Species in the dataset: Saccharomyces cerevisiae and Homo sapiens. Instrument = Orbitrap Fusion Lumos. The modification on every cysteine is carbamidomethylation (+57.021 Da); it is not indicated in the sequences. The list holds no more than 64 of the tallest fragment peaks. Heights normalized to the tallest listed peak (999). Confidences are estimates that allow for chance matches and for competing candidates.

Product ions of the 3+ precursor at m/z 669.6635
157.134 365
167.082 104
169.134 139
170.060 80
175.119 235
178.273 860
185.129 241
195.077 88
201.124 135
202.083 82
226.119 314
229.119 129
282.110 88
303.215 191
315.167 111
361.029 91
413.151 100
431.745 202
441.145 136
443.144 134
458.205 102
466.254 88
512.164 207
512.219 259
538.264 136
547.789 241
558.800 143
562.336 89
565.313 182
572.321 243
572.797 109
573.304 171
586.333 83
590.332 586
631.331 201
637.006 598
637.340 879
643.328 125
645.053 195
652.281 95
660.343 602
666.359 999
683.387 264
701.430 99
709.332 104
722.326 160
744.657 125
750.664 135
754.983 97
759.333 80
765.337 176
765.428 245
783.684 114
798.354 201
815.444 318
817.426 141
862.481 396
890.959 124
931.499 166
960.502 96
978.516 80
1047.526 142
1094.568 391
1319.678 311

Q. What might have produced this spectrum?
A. KFNSLPQYS[Phospho]PVTFDRK (99%)

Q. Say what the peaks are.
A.
  201.124 SL internal
  202.083 NS internal
  226.119 PQ internal
  303.215 y2
  315.167 NSL internal
  431.745 y7++
  466.254 y8-H3PO4++
  547.789 y9-H3PO4++
  562.336 a5
  565.313 y4
  572.321 b5-H2O
  572.797 b10-H3PO4++
  573.304 b5-NH3
  590.332 b5
  637.006 parent-H3PO4+++
  637.340 parent-H3PO4+++ 13C
  660.343 y11-H3PO4++
  666.359 y5
  709.332 y11++
  765.428 y6
  815.444 b7
  817.426 y14-H3PO4++
  862.481 y7
  890.959 y15-H3PO4++
  931.499 y8-H3PO4
  960.502 b8-H2O
  978.516 b8
  1047.526 b9-H3PO4
  1094.568 y9-H3PO4
  1319.678 y11-H3PO4

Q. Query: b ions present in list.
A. b5, b7 and b8.